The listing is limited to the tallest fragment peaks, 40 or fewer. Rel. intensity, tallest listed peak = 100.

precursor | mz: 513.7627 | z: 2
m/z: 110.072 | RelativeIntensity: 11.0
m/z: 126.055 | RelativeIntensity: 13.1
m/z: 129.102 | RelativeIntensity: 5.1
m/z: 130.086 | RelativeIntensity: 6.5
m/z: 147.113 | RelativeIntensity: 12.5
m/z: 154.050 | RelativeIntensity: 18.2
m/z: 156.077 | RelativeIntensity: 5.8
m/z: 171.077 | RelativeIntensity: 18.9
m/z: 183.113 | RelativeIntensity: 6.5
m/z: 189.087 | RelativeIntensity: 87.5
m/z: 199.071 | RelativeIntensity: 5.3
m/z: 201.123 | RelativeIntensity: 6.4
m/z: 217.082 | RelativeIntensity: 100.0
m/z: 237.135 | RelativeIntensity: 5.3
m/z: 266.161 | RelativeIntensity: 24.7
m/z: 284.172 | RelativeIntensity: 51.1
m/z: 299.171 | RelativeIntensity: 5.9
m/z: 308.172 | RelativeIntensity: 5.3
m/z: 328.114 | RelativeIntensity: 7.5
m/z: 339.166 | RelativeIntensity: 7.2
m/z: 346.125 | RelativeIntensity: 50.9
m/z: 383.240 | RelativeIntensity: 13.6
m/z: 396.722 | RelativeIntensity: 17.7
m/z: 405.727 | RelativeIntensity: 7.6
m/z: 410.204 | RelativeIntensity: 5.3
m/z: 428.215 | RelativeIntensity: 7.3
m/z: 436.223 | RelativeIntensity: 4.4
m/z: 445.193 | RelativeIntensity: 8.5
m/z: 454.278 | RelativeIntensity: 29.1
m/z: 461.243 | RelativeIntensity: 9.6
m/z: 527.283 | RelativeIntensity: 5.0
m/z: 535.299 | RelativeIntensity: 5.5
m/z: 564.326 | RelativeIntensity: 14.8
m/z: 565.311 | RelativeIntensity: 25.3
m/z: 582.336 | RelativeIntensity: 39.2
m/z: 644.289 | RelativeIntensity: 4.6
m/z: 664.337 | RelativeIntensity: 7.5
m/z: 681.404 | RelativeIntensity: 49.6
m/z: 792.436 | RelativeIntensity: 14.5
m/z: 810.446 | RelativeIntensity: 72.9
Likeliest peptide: SEEVQAVHK (confidence 0.99)
Calculated monoisotopic mass: 1025.5142 Da
Precursor error: -3.2 ppm
Bond coverage: 7 of 8
Protein: Ubiquitin carboxyl-terminal hydrolase 39 (USP39, Q53GS9)
Protein's organism: Homo sapiens
Neutral mass: 1025.511 Da
Peak annotations:
217.082	b2
189.087	a2
810.446	y7
284.172	y2
346.125	b3
681.404	y6
582.336	y5
454.278	y4
565.311	y5-NH3
266.161	y2-H2O
396.722	y7-H2O^2
792.436	y7-H2O
383.240	y3
147.113	y1
110.072	immonium H
461.243	y8-H2O^2
445.193	b4
405.727	y7^2
328.114	b3-H2O
428.215	internal-EVQA
130.086	y1-NH3
299.171	internal-VQA
199.071	b2-H2O
308.172	internal-AVH
237.135	internal-VH
129.102	y1-H2O
644.289	b6

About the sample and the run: Sample organism: Homo sapiens. Peptide fragmentation: HCD.